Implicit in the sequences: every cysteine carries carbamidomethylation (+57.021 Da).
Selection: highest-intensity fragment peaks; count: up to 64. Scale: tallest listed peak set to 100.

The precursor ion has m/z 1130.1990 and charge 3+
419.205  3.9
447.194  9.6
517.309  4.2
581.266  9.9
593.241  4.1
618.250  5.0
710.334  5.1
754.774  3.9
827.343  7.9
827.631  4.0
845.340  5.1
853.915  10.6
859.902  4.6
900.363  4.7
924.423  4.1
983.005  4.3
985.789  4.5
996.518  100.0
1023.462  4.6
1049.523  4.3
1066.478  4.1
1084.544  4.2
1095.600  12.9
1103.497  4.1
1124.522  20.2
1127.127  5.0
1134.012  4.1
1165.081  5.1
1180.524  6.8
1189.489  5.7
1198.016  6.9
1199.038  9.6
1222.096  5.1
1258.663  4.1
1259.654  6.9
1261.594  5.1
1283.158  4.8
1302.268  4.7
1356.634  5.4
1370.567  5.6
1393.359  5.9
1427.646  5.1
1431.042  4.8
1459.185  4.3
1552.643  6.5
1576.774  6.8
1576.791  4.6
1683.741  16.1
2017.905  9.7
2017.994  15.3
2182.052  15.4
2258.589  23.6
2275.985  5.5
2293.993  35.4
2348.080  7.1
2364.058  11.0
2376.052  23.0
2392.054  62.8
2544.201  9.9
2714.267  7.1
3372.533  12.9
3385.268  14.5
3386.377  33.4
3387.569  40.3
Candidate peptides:
1) ETQNANWTNFYSNIQGFNYVPGYEYVLR via the M+1 peak	long shot, 25%
2) ETQNAN[+0.9840]WTNFYSNIQGFNYVPGYEYVLR	long shot, 25%
3) ETQN[+0.9840]ANWTNFYSNIQGFNYVPGYEYVLR	long shot, 20%
4) ETQ[+0.9840]NANWTNFYSNIQGFNYVPGYEYVLR	long shot, 20%
Protein match: DUF4377 domain-containing protein (D1632_09285, A0A3M7LDV6); Location: 64-91; Protein's organism: Chryseobacterium nematophagum
What each peak is under the best match:
b7-NH3	827.34
y8	996.52
y9	1095.60
y19++	1165.08
b10-NH3	1189.49
y20++	1222.10
y10	1258.66
y22-H2O++	1356.63
b13-H2O	1552.64
y13	1576.77
b14	1683.74
y18	2182.05
b19-NH3	2275.99
a20	2364.06
b20	2392.05
y21	2544.20
parent	3387.57

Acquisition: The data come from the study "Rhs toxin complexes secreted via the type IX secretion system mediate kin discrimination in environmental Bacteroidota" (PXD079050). Source species: Chryseobacterium nematophagum. Sample conditions: material: culture supernatant (secreted proteins); genotype: wild type; time: overnight culture; extract: TCA precipitation. Digested with trypsin. What were the spectra measured on? timsTOF HT.